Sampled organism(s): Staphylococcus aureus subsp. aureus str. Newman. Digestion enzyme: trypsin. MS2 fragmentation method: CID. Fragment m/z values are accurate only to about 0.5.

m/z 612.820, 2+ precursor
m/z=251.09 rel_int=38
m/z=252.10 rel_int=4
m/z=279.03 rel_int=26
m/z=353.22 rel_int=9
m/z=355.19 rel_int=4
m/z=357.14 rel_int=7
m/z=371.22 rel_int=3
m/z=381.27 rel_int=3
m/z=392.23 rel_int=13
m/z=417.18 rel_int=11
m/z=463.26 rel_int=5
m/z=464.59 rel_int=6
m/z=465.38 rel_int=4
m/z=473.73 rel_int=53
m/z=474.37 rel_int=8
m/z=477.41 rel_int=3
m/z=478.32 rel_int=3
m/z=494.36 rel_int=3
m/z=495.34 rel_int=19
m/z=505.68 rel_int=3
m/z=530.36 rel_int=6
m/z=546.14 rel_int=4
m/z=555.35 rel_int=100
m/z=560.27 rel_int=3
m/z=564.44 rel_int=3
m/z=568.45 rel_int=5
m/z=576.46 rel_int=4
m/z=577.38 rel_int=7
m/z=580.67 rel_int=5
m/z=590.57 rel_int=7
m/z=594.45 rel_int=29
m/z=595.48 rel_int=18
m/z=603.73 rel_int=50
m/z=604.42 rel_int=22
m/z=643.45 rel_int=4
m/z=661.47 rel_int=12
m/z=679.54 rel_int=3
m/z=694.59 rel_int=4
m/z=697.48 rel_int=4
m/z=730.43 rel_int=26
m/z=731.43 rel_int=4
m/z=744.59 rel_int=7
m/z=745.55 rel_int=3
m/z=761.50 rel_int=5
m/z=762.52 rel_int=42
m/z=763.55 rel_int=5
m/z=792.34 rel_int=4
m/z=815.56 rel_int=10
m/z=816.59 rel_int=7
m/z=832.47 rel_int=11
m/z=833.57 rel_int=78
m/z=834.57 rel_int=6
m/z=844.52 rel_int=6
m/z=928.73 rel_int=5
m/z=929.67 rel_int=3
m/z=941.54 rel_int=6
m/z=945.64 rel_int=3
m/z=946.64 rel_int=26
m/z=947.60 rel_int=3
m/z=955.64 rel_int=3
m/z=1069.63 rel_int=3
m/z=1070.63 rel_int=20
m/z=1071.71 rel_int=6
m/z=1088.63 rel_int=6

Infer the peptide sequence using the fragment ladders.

The precursor m/z of 612.820 at charge 2+ translates to a neutral mass of 1223.625 Da.

We read the y series from the C-terminus, starting from water plus a proton (19.018):
y 495.34: +476.32 = a gap of unknown composition
y 661.47: +166.13 = a gap of unknown composition
y 762.52: +101.05 = T
y 833.57: +71.05 = A
y 946.64: +113.07 = L/I
Last y -> MH+ (whole peptide): 277.99 = a gap, perhaps D + Y, or F + M, or M + M(+15.99)

The b series goes from the N-terminus, and its starting value is a proton (1.007):
b2 279.03: +278.02 = a gap, perhaps D + Y, or F + M, or M + M(+15.99)
b3 392.23: +113.20 = L/I
b4 463.26: +71.03 = A
b5 564.44: +101.18 = T
b 730.43: +165.99 = a gap of unknown composition
b 941.54: +211.11 = a gap, perhaps N + P
b 1070.63: +129.09 = E
End of the b ladder to MH+ - H2O: 135.99 = a gap of unknown composition

Putting the steps together: [gap 278.02]LAT[gap 165.99][gap 211.11]E[gap 135.99]. This is not a full sequence. I and L are not distinguished.

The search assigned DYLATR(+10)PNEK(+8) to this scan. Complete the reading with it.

278.02 Da is DY, whose residues add up to 278.090.
165.99 Da is R(+10), whose residues add up to 166.109.
211.11 Da is PN, whose residues add up to 211.096.
135.99 Da is K(+8), whose residues add up to 136.109.
Its calculated mass is 1223.627 Da, and the precursor gives 1223.625.

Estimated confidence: 0.99
Ions assigned: y9++ 555.35, y7 833.57, y8++ 473.73, parent-H2O++ 603.73, y6 762.52, a2 251.09, b6 730.43, b2 279.03, y8 946.64, b9 1070.63, y4 495.34, b3 392.23, y5 661.47, y7++ 417.18, y7-H2O 815.56, y6-H2O 744.59, b8 941.54, y7 13C 834.57, b9 13C 1071.71, b4 463.26, y6 13C 763.55, b6 13C 731.43, y5-H2O 643.45, y8 13C 947.60, y4-H2O 477.41, b5 564.44, y3-NH3 381.27